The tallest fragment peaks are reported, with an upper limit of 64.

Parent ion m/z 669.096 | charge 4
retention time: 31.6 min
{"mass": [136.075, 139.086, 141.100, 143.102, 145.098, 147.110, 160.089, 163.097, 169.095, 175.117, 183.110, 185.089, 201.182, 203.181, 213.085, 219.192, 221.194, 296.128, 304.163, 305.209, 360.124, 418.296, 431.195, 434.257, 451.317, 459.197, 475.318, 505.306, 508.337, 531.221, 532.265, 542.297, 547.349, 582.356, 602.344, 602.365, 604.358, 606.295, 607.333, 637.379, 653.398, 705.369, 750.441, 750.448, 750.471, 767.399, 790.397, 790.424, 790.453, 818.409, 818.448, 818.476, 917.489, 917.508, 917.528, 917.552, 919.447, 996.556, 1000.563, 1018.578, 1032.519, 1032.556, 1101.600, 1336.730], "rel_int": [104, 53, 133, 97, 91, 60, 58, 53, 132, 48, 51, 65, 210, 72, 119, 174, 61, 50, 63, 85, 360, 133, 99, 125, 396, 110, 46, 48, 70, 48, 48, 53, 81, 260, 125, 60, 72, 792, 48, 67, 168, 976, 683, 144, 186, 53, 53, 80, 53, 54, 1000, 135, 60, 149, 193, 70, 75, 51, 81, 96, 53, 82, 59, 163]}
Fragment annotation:
451.317,y1 +K[iTRAQ8plex]
582.356,y2 +M
653.398,y3 +A
750.448,y4 +P
996.556,y6 +M[Oxidation]V
434.257,b1 +[iTRAQ8plex]-E
606.295,b3 +GD
705.369,b4 +V
818.448,b5 +L
917.528,b6 +V
1018.578,b7 +T
919.447,y14-H2O(2+)
1000.563,b7-H2O
1101.600,b8-H2O
141.100,int PA-CO
169.095,int PA
213.085,int PD
360.124,int PDM[Oxidation]
Peptide: [iTRAQ8plex]-EGDVLVTTMTNPDM[Oxidation]VPAMK[iTRAQ8plex] [75%]; [iTRAQ8plex]-EGDVLVTTM[Oxidation]TNPDMVPAMK[iTRAQ8plex] [20%]
From protein: Phosphoenolpyruvate synthase (TEU_06000, A0A097QTV2) | Protein's organism: Thermococcus eurythermalis | Observed mass: 2672.355 Da

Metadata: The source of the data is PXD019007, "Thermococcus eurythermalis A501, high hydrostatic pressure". The specimen is from Thermococcus eurythermalis. Sample conditions: strain: A501; material: cells; medium: Thermococcales rich medium; genome: CP008887-CP008888. Digestion: trypsin. The peptides were measured on TripleTOF 5600.